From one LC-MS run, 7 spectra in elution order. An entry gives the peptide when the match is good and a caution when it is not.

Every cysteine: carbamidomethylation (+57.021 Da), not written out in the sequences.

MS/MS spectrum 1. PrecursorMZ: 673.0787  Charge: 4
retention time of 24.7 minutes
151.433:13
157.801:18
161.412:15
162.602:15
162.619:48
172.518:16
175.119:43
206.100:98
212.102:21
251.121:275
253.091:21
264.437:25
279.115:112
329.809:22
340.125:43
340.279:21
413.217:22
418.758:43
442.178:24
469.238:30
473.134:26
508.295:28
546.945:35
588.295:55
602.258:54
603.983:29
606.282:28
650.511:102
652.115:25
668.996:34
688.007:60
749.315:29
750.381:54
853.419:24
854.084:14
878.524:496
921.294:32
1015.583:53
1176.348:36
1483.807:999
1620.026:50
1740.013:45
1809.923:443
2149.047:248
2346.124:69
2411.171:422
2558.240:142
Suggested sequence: MFYVSHDPNDPNEKHPELVHKR
Reliability: highly likely, 90%
Next best: nothing close
Error: -0.4 ppm | Intensity explained: 77% | Order taken from the database: H6-D7, P8-D10, P11-K14, P16-K21
Annotation: 1483.807 y12, 878.524 y7, 1809.923 y15, 2411.171 y20, 251.121 a2, 2149.047 y18, 2558.240 y21, 279.115 b2, 688.007 y17^3+, 1015.583 y8, 175.119 y1, 340.125 SHD internal, 469.238 PNEK internal, 603.983 y15^3+, 508.295 y8^2+, 853.419 y21^3+, 442.178 b3, 253.091 HD internal, 212.102 PN internal

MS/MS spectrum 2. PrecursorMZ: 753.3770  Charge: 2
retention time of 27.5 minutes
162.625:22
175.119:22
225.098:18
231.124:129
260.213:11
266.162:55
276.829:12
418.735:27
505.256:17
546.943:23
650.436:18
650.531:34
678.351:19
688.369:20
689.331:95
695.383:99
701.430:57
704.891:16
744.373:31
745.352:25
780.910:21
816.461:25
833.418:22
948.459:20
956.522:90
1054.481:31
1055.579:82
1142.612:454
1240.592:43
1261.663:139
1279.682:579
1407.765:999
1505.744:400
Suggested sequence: KHSVS(ph)ADNLTVVR
Reliability: almost certain, 99%
Next best: nothing close
Error: -0.3 ppm | Intensity explained: 54% | Order taken from the database: S3-V4, S5-A6, N8-V12
Annotation: 1279.682 y12-H3PO4, 1142.612 y11-H3PO4, 1505.744 parent, 689.331 y12^2+, 956.522 y9-H3PO4, 1055.579 y10-H3PO4, 701.430 y6, 266.162 b2, 1240.592 y11, 744.373 parent-H2O^2+, 1054.481 y9, 816.461 y7, 175.119 y1, 225.098 HS internal

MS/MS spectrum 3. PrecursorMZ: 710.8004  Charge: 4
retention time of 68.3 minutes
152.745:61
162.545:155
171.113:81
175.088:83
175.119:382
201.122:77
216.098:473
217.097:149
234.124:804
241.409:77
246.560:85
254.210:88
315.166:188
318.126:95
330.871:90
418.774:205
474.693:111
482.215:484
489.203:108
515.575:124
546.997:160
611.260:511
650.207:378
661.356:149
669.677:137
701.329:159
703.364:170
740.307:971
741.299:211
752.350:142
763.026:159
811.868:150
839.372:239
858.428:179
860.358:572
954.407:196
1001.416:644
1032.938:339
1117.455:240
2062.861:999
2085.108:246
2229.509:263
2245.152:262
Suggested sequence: NFYSEHPEVHHMSQYDVEEFCR
Reliability: highly likely, 90%
Next best: nothing close
Error: -1.1 ppm | Intensity explained: 58% | Order taken from the database: N1-F2, Y3-H6, P7-Q14, F20-C21
Annotation: 2062.861 y16, 740.307 y5, 234.124 a2, 1001.416 b16^2+, 860.358 y20^3+, 611.260 y4, 482.215 y3, 216.098 SQ internal, 175.119 y1, 1117.455 y8, 839.372 y6, 954.407 y7, 318.126 y2-NH3

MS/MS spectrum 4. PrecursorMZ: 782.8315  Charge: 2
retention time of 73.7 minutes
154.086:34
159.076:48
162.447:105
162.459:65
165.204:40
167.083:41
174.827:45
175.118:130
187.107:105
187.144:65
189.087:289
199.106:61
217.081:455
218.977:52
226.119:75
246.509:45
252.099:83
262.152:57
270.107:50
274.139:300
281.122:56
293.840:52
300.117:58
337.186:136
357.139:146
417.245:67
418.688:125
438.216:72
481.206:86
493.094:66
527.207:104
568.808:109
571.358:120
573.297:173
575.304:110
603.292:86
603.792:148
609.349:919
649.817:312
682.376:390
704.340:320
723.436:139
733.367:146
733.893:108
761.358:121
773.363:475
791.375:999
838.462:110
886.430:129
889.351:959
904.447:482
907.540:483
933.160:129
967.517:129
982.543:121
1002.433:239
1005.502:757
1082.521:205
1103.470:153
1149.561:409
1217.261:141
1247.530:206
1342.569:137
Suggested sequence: SETGSTISMSS(ph)LER
Reliability: about even, 55%
Next best: SETGSTISMS(ph)SLER (about even, 45%)
Annotation (first sequence): 791.375 y7-H3PO4, 889.351 y7, 1005.502 y9-H3PO4, 904.447 y8-H3PO4, 217.081 b2, 1149.561 y11-H3PO4, 704.340 y6-H3PO4, 189.087 a2, 1002.433 y8, 1247.530 y11, 573.297 y5-H3PO4, 1103.470 y9, 357.139 b4-H2O, 175.118 y1, 417.245 y3, 300.117 b3-H2O, 159.076 TG internal

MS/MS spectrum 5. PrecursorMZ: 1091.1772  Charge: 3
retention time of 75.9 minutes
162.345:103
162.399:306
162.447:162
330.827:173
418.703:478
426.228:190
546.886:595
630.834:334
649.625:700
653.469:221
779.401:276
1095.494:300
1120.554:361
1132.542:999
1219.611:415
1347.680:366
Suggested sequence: KFGGGSSSTGLSS(ph)PPSEAPLQSPPEDQGPPPAK
Reliability: less likely, 30%
Next best: KFGGGSSSTGLS(ph)SPPSEAPLQSPPEDQGPPPAK (less likely, 5%); KFGGGSS(ph)STGLSSPPSEAPLQSPPEDQGPPPAK (less likely, 5%); KFGGGSSS(ph)TGLSSPPSEAPLQSPPEDQGPPPAK (less likely, 5%); another sequence or form (about even, 55%)
Annotation (first sequence): 1132.542 y11, 1219.611 y12, 1347.680 y13, 779.401 y15^2+

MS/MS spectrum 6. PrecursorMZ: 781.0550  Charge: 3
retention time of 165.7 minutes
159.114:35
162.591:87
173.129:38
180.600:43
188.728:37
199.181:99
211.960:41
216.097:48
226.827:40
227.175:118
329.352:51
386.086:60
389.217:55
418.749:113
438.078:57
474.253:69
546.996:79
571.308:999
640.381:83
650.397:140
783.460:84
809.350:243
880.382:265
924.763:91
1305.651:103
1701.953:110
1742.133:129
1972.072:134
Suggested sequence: LLLQFLSVMSQNSAGT(ph)PPTEK
Reliability: highly likely, 90%
Next best: nothing close
Error: -0.2 ppm | Intensity explained: 55% | Order taken from the database: L3-S13, G15-T16, P18-K21
Annotation: 571.308 y5, 880.382 y8, 809.350 y7, 227.175 b2, 199.181 a2, 474.253 y4, 389.217 LQF internal, 216.097 SQ internal

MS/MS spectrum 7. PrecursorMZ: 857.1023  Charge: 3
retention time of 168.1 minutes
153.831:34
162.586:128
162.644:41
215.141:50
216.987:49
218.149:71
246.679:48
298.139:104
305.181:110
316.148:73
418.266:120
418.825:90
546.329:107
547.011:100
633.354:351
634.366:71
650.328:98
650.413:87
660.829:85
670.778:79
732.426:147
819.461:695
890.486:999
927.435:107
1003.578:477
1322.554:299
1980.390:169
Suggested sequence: TWS(ph)REEGVLDSLLLASVSQLSAK
Reliability: about even, 55%
Next best: T(ph)WSREEGVLDSLLLASVSQLSAK (about even, 40%)
Annotation (first sequence): 890.486 y9, 819.461 y8, 1003.578 y10, 633.354 y6, 1322.554 b11-H2O, 732.426 y7, 418.266 y4, 305.181 y3, 927.435 b8-H3PO4, 546.329 y5, 298.139 LDS-H2O internal, 670.778 b11^2+, 316.148 LDS internal, 218.149 y2

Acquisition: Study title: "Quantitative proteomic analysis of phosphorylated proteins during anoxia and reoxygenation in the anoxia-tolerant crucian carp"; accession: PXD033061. The sample derives from Carassius carassius. The study asks how protein phosphorylation in the brain and liver of the anoxia-tolerant crucian carp changes during anoxia and reoxygenation. Fish were kept 5 days in normoxia, 5 days in anoxia, or 5 days in anoxia followed by 1 day of reoxygenation, and phosphopeptides were quantified label-free. This deposit holds only brain runs. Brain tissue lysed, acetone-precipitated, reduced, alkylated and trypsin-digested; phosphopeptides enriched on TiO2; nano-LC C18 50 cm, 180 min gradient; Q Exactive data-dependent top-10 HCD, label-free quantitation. Experimental condition: material: brain; extract: phosphopeptides (TiO2 enrichment). Proteolysis: trypsin. Instrument of acquisition: Q Exactive.